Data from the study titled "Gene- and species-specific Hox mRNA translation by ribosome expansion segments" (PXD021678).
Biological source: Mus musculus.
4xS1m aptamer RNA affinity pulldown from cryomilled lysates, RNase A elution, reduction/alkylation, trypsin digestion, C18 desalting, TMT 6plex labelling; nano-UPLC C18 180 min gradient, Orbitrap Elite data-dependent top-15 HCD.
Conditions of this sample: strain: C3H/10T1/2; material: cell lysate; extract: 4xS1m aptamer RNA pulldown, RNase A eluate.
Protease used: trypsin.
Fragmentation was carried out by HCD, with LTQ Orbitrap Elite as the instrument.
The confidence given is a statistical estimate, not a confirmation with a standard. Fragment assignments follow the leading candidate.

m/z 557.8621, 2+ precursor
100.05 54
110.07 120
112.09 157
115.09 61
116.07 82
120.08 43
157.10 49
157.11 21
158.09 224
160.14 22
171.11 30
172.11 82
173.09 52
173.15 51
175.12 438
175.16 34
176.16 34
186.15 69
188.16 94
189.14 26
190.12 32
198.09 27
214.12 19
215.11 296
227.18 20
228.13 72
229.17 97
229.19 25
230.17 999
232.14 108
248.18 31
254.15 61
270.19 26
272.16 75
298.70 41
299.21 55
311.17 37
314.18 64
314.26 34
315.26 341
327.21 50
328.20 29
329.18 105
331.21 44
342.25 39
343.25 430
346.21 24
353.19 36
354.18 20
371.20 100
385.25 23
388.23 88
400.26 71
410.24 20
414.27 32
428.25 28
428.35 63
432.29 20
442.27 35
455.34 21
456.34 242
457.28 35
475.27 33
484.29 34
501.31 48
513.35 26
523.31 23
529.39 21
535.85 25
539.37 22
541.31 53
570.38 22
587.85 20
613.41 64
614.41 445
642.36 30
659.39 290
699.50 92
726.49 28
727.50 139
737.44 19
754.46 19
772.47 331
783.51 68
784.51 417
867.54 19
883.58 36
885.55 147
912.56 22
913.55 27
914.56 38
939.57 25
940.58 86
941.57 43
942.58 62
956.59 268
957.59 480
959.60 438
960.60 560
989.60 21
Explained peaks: 175.12 y1 +R | 232.14 y2 +G | 331.21 y3 +V | 388.23 y4 +G | 659.39 y7 +TGL | 772.47 y8 +I | 343.25 b1 +(tmt)-L | 456.34 b2 +I | 614.41 b4 +TG | 727.50 b5 +L | 784.51 b6 +G | 883.58 b7 +V | 157.11 y1-H2O | 158.09 y1-NH3 | 215.11 y2-NH3 | 314.18 y3-NH3 | 371.20 y4-NH3 | 484.29 y5-NH3 | 541.31 y6-NH3 | 642.36 y7-NH3 | 754.46 y8-H2O | 539.37 b3-H2O | 315.26 a1 | 428.35 a2 | 529.39 a3 | 699.50 a5 | 157.10 internal GV | 171.11 internal GL | 214.12 internal GVG | 228.13 internal GLG | 254.15 internal ITG-H2O | 272.16 internal ITG | 327.21 internal GLGV | 329.18 internal TGLG | 385.25 internal ITGL | 112.09 immonium R-NH3 | 230.17 whole tag
Sequences that fit:
1. (tmt)-LITGLGVGR: 99%
Formula: C47[13C]4H92N13[15N]O13; Monoisotopic mass: 1113.7073 Da; Precursor error: +2.1 ppm; Share of listed intensity explained: 59%; Protein: Myb-binding protein 1A (Mybbp1a, Q7TPV4); Protein positions: 75-83; Neutral mass: 1113.710 Da; Residues whose order the peaks leave open: T3-G4